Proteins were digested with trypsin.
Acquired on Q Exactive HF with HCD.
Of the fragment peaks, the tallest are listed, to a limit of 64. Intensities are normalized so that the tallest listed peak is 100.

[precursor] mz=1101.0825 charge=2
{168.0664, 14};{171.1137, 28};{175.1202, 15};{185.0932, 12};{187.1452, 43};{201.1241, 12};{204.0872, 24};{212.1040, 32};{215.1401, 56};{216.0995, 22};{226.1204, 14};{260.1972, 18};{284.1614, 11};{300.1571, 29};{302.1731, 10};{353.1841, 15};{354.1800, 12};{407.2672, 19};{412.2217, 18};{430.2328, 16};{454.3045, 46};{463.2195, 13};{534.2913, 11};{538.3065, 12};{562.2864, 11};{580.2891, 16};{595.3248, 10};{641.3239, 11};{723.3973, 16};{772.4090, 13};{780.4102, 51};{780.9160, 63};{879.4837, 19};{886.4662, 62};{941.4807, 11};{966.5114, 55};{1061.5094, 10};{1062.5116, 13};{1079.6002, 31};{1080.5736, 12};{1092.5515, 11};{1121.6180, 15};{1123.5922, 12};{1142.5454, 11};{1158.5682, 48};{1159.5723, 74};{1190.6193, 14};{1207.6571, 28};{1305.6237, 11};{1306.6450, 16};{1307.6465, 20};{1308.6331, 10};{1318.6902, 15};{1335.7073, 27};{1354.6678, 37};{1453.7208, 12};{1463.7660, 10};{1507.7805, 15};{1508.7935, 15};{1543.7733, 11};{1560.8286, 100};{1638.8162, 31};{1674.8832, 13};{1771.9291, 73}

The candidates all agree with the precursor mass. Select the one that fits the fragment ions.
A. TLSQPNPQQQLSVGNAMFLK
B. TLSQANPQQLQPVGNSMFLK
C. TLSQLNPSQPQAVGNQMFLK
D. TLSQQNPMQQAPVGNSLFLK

Candidate A, TLSQPNPQQQLSVGNAMFLK. Matching b and y ions: 20 for A, 8 for B, 9 for C and 7 for D.

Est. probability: 0.99
Labelled peaks: a(2) 187.1452, internal LS 201.1241, internal PN 212.1040, b(2) 215.1401, internal SQ 216.0995, internal QP 226.1204, y(2) 260.1972, b(3)-18 284.1614, b(3) 302.1731, internal PQQ 354.1800, y(3) 407.2672, b(4)-18 412.2217, b(4) 430.2328, y(4) 538.3065, y(11)-18^2 595.3248, b(6) 641.3239, y(6) 723.3973, y(14)-17^2 772.4090, y(7) 780.4102, y(14)^2 780.9160, y(8) 879.4837, y(16)^2 886.4662, y(17)-18^2 941.4807, y(9) 966.5114, y(10) 1079.6002, parent-17^2 1092.5515, y(11)-17 1190.6193, y(11) 1207.6571, y(12)-17 1318.6902, y(12) 1335.7073, y(13) 1463.7660, y(14) 1560.8286, y(15) 1674.8832, y(16) 1771.9291